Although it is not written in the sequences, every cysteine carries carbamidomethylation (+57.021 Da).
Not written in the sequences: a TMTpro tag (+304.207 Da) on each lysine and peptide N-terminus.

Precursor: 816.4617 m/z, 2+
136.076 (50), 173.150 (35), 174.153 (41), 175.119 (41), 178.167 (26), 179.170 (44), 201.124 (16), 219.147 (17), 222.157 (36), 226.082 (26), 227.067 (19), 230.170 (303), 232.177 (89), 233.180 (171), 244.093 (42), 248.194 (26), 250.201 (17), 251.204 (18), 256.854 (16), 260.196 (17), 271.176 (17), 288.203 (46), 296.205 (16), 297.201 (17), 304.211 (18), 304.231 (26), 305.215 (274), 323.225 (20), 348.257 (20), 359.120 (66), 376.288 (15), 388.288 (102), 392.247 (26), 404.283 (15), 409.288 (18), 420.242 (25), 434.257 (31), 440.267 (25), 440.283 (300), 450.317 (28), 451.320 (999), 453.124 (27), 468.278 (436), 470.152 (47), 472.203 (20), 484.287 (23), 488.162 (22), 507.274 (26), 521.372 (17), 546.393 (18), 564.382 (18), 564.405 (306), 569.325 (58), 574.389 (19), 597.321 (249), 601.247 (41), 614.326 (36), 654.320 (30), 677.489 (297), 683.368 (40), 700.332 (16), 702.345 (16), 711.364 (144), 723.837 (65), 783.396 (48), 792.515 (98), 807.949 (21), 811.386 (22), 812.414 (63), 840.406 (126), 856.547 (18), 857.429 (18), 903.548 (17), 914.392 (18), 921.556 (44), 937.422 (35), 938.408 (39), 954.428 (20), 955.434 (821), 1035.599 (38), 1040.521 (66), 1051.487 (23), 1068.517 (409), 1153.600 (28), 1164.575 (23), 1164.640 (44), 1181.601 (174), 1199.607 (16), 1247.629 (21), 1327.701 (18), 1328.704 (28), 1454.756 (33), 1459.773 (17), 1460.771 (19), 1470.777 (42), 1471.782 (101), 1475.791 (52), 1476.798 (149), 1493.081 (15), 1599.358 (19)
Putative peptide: YENEDLIK - 99%
Modifications: only the fixed ones
Monoisotopic mass: 1630.9063 Da
Precursor error: +1.5 ppm
Share of listed intensity explained: 69%
Bond coverage: 7 of 7
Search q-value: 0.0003
Source protein: Coiled-coil domain-containing protein 25 (Ccdc25, D4AAU6)
Position in protein: 24-31
Species: Rattus norvegicus
Measured neutral mass: 1630.909 Da
Order not fixed by the main ion series: none
Ion assignments: 451.32 [y1] | 955.43 [b5] | 468.28 [b1] | 1068.52 [b6] | 564.41 [y2] | 440.28 [a1] | 677.49 [y3] | 305.22 [cleaved tag] | 597.32 [b2] | 1181.60 [b7] | 711.36 [b3] | 840.41 [b4] | 792.52 [y4] | 1040.52 [a6] | 359.12 [int. NED] | 812.41 [a4] | 569.33 [a2] | 136.08 [Imm-Y] | 1164.64 [y7] | 921.56 [y5] | 244.09 [int. EN] | 683.37 [a3] | 938.41 [b5-NH3] | 1035.60 [y6] | 937.42 [b5-H2O] | 1153.60 [a7] | 226.08 [int. EN-H2O] | 1051.49 [b6-NH3] | 1164.58 [b7-NH3] | 488.16 [int. ENED] | 807.95 [parent-NH3++] | 472.20 [int. NEDL] | 546.39 [y2-H2O] | 903.55 [y5-H2O]

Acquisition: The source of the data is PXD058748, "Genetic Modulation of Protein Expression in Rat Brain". The sample was prepared from Rattus norvegicus. Sample details: material: whole brain. The protein sample was treated with trypsin for digestion. Measured on Orbitrap Fusion (HCD).